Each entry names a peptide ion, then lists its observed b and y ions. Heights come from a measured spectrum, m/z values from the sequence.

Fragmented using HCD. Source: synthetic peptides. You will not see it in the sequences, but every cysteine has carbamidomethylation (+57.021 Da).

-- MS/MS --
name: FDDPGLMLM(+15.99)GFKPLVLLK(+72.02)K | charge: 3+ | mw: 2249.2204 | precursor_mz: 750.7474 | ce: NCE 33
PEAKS
347.229; 100 [y2]
882.602; 94 [y7]
263.103; 87 [b2]
378.130; 73 [b3]
937.056; 65 [y16^2+]
1214.787; 41 [y10]
460.313; 40 [y3]
803.477; 35 [y13^2+]
573.397; 33 [y4]
888.530; 27 [y15^2+]
672.465; 22 [y5]
1010.697; 21 [y8]
147.113; 19 [y1]
737.957; 19 [y12^2+]
441.805; 18 [y7^2+]
860.019; 16 [y14^2+]
681.415; 12 [y11^2+]
1361.823; 12 [y11]
994.570; 11 [y17^2+]
1157.766; 11 [y9]
785.549; 9 [y6]
1052.565; 8 [b18^2+]
1474.907; 7 [y12]
505.852; 7 [y8^2+]
645.288; 5 [b6]
1052.083; 5 [y18^2+]
607.897; 5 [y10^2+]
1605.947; 5 [y13]
532.204; 5 [b5]

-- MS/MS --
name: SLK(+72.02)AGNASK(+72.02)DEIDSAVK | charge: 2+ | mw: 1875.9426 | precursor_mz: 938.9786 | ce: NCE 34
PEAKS
401.239; 100 [b3]
1163.579; 56 [y10]
1405.681; 56 [y13]
1476.718; 50 [y14]
404.250; 41 [y4]
1234.616; 39 [y11]
519.277; 32 [y5]
876.431; 27 [y8]
1076.547; 21 [y9]
761.404; 21 [y7]
632.361; 20 [y6]
147.113; 19 [y1]
246.181; 17 [y2]
1348.659; 15 [y12]
201.123; 14 [b2]
472.277; 12 [b4]
317.218; 9 [y3]
714.378; 7 [b7]
529.298; 5 [b5]
801.410; 4 [b8]
401.209; 2 [b8^2+]

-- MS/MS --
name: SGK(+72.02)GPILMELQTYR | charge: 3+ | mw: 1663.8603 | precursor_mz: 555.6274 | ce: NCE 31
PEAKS
567.289; 100 [y4]
809.415; 95 [y6]
680.373; 82 [y5]
439.230; 74 [y3]
940.456; 70 [y7]
175.119; 56 [y1]
725.419; 50 [b7]
345.177; 45 [b3]
612.335; 42 [b6]
338.182; 26 [y2]
499.251; 23 [b5]
402.198; 23 [b4]
145.061; 19 [b2]
856.460; 17 [b8]
340.690; 11 [y5^2+]
493.255; 8 [b9^2+]
985.502; 8 [b9]
250.129; 8 [b5^2+]
363.213; 6 [b7^2+]
1053.540; 6 [y8]
527.273; 4 [y8^2+]
632.342; 3 [y10^2+]
664.350; 2 [b12^2+]
789.421; 1 [y13^2+]
428.733; 1 [b8^2+]

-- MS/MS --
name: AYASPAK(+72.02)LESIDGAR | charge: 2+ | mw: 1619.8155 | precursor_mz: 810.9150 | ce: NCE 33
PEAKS
1228.653; 100 [y11]
860.447; 55 [y8]
235.108; 50 [b2]
303.178; 43 [y3]
614.830; 41 [y11^2+]
747.363; 38 [y7]
1060.563; 29 [y9]
1315.685; 26 [y12]
618.321; 25 [y6]
306.145; 24 [b3]
1131.600; 22 [y10]
1386.722; 18 [y13]
175.119; 10 [y1]
658.346; 9 [y12^2+]
531.289; 8 [y5]
393.177; 8 [b4]
418.204; 7 [y4]
530.785; 3 [y9^2+]
1003.509; 3 [b9]
761.383; 2 [b7]
490.230; 1 [b5]
561.267; 1 [b6]
566.304; 1 [y10^2+]
246.156; 1 [y2]

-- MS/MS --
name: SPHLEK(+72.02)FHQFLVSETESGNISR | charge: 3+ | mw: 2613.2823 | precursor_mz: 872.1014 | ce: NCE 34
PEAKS
1079.496; 100 [y10]
175.119; 71 [y1]
1178.565; 54 [y11]
863.422; 38 [y8]
992.464; 33 [y9]
588.793; 29 [b9^2+]
662.328; 27 [b10^2+]
1438.717; 23 [y13]
185.092; 23 [b2]
1291.649; 22 [y12]
762.374; 19 [y7]
633.331; 17 [y6]
262.151; 13 [y2]
1215.606; 12 [y20^2+]
911.462; 11 [b7]
1090.535; 11 [y18^2+]
322.151; 9 [b3]

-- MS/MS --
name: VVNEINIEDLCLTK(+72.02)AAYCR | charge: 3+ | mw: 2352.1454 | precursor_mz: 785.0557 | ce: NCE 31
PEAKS
175.119; 100 [y1]
442.230; 77 [b4]
782.441; 64 [b7]
555.314; 50 [b5]
313.187; 43 [b3]
669.357; 42 [b6]
1139.594; 38 [b10]
199.144; 36 [b2]
1026.510; 33 [b9]
911.483; 13 [b8]
1214.566; 12 [y9]
1442.677; 11 [y11]
956.469; 10 [y15^2+]
1127.546; 7 [y18^2+]
1798.846; 6 [y14]
1571.719; 3 [y12]
420.705; 1 [y6^2+]

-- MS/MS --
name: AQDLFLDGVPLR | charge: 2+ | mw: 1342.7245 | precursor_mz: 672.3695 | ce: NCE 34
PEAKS
541.346; 100 [y5]
916.525; 98 [y8]
315.130; 86 [b3]
1144.636; 79 [y10]
769.457; 76 [y7]
656.373; 60 [y6]
385.256; 48 [y3]
200.103; 40 [b2]
1029.609; 31 [y9]
175.119; 29 [y1]
428.214; 8 [b4]
484.324; 4 [y4]
575.282; 4 [b5]
288.203; 3 [y2]

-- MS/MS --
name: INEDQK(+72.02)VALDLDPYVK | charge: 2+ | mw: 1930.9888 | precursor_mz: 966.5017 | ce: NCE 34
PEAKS
506.297; 100 [y4]
1033.556; 35 [y9]
1132.625; 25 [y10]
228.134; 21 [b2]
147.113; 14 [y1]
621.324; 14 [y5]
962.519; 13 [y8]
246.181; 13 [y2]
849.435; 10 [y7]
1332.741; 10 [y11]
357.177; 10 [b3]
734.408; 6 [y6]
409.245; 6 [y3]
472.204; 6 [b4]

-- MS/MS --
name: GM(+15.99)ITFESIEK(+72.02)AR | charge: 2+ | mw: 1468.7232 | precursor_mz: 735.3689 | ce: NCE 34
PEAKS
175.119; 100 [y1]
205.064; 22 [b2]
1152.589; 18 [y9]
904.473; 12 [y7]
1051.542; 11 [y8]
775.431; 11 [y6]
446.272; 7 [y3]
566.264; 5 [b5]
1265.674; 4 [y10]
575.315; 4 [y4]
688.399; 4 [y5]
318.148; 3 [b3]
388.219; 2 [y6^2+]

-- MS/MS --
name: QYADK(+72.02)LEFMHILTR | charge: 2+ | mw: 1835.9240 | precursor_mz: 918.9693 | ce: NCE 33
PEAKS
1046.545; 100 [y8]
1159.629; 85 [y9]
917.503; 64 [y7]
1545.809; 47 [y12]
175.119; 47 [y1]
1359.745; 36 [y10]
770.434; 36 [y6]
639.394; 34 [y5]
389.251; 33 [y3]
1474.772; 29 [y11]
502.335; 21 [y4]
276.167; 17 [y2]
292.129; 15 [b2]
363.166; 11 [b3]
478.193; 10 [b4]
1448.688; 7 [b11]
678.309; 3 [b5]

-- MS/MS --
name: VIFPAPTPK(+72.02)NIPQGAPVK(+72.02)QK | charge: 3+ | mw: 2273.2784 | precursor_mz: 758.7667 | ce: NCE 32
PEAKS
1024.579; 100 [y9]
213.160; 81 [b2]
512.793; 63 [y9^2+]
671.409; 40 [y5]
799.467; 31 [y7]
147.113; 18 [y1]
742.446; 18 [y6]
1137.630; 16 [b10]
360.228; 11 [b3]
726.414; 11 [y12^2+]
726.419; 11 [b7]
528.318; 10 [b5]
1023.587; 10 [b9]
927.526; 10 [y8]
475.287; 9 [y3]
1251.706; 7 [y11]
275.171; 6 [y2]
774.941; 6 [y13^2+]
1250.714; 6 [b11]
958.036; 6 [y17^2+]
457.281; 5 [b4]
626.356; 4 [y11^2+]
766.927; 4 [b14^2+]
574.356; 3 [y4]
1000.564; 3 [b18^2+]
336.208; 2 [y5^2+]
909.510; 2 [y16^2+]
512.297; 2 [b9^2+]
371.727; 2 [y6^2+]
674.387; 2 [b12^2+]
569.335; 2 [y10^2+]
1548.874; 1 [y13]